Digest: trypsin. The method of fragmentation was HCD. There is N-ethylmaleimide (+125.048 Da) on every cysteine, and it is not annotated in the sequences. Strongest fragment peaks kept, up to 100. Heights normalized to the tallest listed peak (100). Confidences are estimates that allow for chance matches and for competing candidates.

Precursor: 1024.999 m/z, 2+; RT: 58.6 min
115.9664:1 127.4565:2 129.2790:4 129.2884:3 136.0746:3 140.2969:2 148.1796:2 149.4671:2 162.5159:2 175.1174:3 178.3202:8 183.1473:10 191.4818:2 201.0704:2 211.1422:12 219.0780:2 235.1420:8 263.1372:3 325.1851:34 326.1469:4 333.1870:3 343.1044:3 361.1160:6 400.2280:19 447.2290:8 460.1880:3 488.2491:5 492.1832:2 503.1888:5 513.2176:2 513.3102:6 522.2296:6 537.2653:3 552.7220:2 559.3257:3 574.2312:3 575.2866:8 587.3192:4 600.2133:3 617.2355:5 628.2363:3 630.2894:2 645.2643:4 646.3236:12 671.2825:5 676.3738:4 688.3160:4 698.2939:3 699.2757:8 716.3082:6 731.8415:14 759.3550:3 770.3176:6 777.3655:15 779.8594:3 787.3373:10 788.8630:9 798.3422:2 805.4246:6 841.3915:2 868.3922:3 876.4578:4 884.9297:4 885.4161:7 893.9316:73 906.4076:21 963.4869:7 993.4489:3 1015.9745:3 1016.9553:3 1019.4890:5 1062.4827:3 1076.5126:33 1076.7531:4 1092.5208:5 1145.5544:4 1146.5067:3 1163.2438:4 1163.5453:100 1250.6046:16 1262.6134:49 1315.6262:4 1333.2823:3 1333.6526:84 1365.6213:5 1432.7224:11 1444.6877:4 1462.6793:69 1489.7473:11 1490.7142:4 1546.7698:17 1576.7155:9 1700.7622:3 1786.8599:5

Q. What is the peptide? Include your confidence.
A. YVPLNPDGTESAEYLPQR
Confidence: almost certain
Runners-up: -

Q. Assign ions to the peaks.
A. 136.0746 immonium Y, 175.1174 y1, 235.1420 a2, 263.1372 b2, 325.1851 int(PLN), 400.2280 y3, 513.3102 y4, 537.2653 int(PLNPD), 559.3257 a5, 587.3192 b5, 676.3738 y5, 731.8415 y13++, 779.8594 y14-H2O++, 788.8630 y14++, 805.4246 y6, 876.4578 y7, 884.9297 y16-H2O++, 885.4161 y16-NH3++, 893.9316 y16++, 963.4869 y8, 1015.9745 parent-H2O++, 1092.5208 y9, 1250.6046 y11, 1365.6213 y12, 1444.6877 y13-H2O, 1462.6793 y13, 1576.7155 y14, 1786.8599 y16

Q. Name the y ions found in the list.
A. y1, y3, y4, y5, y6, y7, y8, y9, y11, y12, y13, y14 and y16.